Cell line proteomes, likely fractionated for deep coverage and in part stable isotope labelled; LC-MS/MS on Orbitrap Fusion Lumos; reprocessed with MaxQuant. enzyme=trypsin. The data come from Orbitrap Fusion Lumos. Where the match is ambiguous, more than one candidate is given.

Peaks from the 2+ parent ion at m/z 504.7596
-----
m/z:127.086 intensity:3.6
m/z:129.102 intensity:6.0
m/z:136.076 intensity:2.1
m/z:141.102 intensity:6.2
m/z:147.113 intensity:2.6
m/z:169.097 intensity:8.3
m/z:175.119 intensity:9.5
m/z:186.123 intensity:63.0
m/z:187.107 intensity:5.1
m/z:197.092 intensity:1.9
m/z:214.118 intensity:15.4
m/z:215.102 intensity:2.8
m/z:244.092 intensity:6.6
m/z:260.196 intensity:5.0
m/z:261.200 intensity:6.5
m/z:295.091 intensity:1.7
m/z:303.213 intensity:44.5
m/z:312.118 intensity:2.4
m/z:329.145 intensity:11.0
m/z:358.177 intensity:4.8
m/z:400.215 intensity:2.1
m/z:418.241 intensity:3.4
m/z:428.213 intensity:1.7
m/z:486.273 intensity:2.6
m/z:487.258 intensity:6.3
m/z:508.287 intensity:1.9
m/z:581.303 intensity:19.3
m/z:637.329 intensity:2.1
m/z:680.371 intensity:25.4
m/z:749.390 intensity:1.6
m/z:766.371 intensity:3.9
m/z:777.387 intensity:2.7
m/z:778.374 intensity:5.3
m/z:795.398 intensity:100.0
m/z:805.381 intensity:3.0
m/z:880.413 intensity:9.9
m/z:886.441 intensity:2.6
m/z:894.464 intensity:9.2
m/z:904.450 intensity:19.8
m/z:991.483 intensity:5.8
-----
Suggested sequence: NVDVYDKR
Probability: 99%
Also possible: none close
Mods: none | Molecular formula: C43H69N13O15 | Intensity explained: 75% | Backbone bonds with an ion: 7 of 7 | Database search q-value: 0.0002 | Observed mass: 1007.505 Da
Identified fragments:
m/z 175.119: y1
m/z 303.213: y2
m/z 418.241: y3
m/z 581.303: y4
m/z 680.371: y5
m/z 795.398: y6
m/z 894.464: y7
m/z 214.118: b2
m/z 329.145: b3
m/z 428.213: b4
m/z 777.387: y6-H2O
m/z 778.374: y6-NH3
m/z 197.092: b2-NH3
m/z 312.118: b3-NH3
m/z 186.123: a2
m/z 400.215: a4
m/z 187.107: internal VD-CO
m/z 215.102: internal VD
m/z 136.076: immonium Y